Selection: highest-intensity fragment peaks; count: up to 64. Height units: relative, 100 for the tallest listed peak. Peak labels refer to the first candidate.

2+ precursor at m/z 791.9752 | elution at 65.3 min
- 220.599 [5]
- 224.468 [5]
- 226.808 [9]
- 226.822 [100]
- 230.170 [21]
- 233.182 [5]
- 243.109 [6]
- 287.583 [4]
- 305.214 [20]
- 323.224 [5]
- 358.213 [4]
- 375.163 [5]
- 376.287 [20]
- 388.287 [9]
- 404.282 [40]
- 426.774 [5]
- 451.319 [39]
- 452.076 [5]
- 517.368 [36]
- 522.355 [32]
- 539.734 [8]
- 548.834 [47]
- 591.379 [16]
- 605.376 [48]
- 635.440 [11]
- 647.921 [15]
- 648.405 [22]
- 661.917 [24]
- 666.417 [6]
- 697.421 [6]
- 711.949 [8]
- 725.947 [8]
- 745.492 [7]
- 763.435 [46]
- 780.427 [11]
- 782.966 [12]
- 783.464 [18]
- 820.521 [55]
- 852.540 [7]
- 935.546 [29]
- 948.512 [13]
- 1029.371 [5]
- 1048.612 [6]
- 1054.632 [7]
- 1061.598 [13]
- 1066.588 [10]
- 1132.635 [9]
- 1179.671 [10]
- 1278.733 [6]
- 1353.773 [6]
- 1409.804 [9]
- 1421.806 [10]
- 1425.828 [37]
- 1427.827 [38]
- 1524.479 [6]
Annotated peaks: {"305.214": "tag ion", "376.287": "a1", "404.282": "b1", "451.319": "y1", "517.368": "b2", "522.355": "y2", "635.440": "y3", "648.405": "b3", "745.492": "y4-H2O", "763.435": "b4", "782.966": "parent-H2O 2+", "783.464": "parent-NH3 2+", "820.521": "y5", "935.546": "y6", "948.512": "b6", "1061.598": "b7", "1066.588": "y7", "1132.635": "b8", "1179.671": "y8"}
Hits:
1. (tmtpro)-VLMN(deam)GQIAK(tmtpro)	secure
Mods: a TMTpro tag on the N-terminus, deamidation on N4 and a TMTpro tag on K9
Formula: C58[13C]14H125N13[15N]4O19S
Calculated mass: 1581.9409 Da
Precursor mass error: -3.2 ppm
Bond coverage: 7 of 8
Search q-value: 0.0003
Protein match: Lipoprotein (Bd0813, Q6MPN5)
Observed mass: 1581.936 Da

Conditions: The enzyme used for digestion was trypsin. The data come from Orbitrap Fusion Lumos.